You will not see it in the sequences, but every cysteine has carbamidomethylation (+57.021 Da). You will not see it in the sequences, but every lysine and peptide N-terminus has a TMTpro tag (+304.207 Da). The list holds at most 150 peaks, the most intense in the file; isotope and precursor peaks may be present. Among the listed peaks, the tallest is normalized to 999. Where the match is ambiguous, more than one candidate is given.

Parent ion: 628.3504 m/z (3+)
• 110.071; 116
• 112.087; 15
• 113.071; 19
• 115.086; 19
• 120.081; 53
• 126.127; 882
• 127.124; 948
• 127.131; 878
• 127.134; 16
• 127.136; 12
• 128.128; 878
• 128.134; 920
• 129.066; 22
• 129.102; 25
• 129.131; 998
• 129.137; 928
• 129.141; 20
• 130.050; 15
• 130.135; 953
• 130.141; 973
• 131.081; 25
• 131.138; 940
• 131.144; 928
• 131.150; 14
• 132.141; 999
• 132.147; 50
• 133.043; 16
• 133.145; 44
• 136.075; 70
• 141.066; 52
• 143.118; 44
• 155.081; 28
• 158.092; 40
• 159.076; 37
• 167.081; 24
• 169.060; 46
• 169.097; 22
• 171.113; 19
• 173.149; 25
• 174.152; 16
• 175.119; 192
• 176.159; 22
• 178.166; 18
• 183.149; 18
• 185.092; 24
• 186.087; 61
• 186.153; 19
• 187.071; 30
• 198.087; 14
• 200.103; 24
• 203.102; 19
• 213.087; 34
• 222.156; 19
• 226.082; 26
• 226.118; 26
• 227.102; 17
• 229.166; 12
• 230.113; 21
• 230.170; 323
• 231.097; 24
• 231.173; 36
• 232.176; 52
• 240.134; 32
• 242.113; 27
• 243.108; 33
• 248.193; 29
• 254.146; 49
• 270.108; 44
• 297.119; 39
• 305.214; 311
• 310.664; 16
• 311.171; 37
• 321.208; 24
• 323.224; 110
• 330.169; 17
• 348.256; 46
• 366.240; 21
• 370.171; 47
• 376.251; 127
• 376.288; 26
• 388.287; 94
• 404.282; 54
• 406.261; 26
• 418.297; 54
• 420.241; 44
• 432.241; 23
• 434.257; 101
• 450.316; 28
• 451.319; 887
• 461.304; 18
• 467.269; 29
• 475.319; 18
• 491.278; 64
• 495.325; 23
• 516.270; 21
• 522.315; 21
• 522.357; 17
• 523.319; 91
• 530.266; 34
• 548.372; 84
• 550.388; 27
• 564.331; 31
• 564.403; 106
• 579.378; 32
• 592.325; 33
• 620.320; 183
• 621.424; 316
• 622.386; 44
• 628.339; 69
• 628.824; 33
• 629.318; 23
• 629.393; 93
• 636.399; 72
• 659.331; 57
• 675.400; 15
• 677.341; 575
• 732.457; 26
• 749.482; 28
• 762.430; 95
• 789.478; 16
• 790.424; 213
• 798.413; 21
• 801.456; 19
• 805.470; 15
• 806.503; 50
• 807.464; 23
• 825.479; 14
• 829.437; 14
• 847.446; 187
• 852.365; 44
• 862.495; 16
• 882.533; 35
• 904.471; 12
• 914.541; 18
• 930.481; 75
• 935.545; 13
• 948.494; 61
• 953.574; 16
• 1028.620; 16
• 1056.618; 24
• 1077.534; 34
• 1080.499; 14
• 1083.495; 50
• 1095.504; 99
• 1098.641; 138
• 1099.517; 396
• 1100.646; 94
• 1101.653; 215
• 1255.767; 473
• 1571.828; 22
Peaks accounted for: 451.319 -> y1+ | 564.403 -> y2+ | 621.424 -> y3+ | 749.482 -> y4+ | 806.503 -> y5+ | 935.545 -> y6+ | 434.257 -> b1+ | 491.278 -> b2+ | 620.320 -> b3+ | 677.341 -> b4+ | 790.424 -> b5+ | 847.446 -> b6+ | 948.494 -> b7+ | 1077.534 -> b8+ | 732.457 -> y4-NH3+ | 789.478 -> y5-NH3+ | 659.331 -> b4-H2O+ | 829.437 -> b6-H2O+ | 930.481 -> b7-H2O+ | 406.261 -> a1+ | 592.325 -> a3+ | 762.430 -> a5+ | 243.108 -> internal-GQG | 305.214 -> intact tag | 126.127 -> tag reporter | 127.124 -> tag reporter | 127.131 -> tag reporter | 127.134 -> tag reporter | 127.136 -> tag reporter | 128.128 -> tag reporter | 128.134 -> tag reporter | 129.131 -> tag reporter | 129.137 -> tag reporter | 129.141 -> tag reporter | 130.135 -> tag reporter | 130.141 -> tag reporter | 131.138 -> tag reporter | 131.144 -> tag reporter | 131.150 -> tag reporter | 132.141 -> tag reporter | 132.147 -> tag reporter | 133.145 -> tag reporter
Peptide candidates:
  EGEGLGTEGQGIK [99%]
Modified residues: only the fixed ones
Molecular formula: C68[13C]14H137N17[15N]4O28
Theoretical neutral mass: 1882.0293 Da
Backbone bonds with an ion: 12 of 12
Protein match: SURP and G-patch domain-containing protein 1 (Sugp1, Q8CH02)
Observed mass: 1882.029 Da
Residues the ladder does not order: none

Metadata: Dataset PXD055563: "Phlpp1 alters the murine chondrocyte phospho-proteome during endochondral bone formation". Species of origin: Mus musculus. Sample conditions: material: chondrocytes; extract: total protein (unenriched); fraction: 05. The peptides result from digestion with trypsin. Instrument = Orbitrap Fusion Lumos.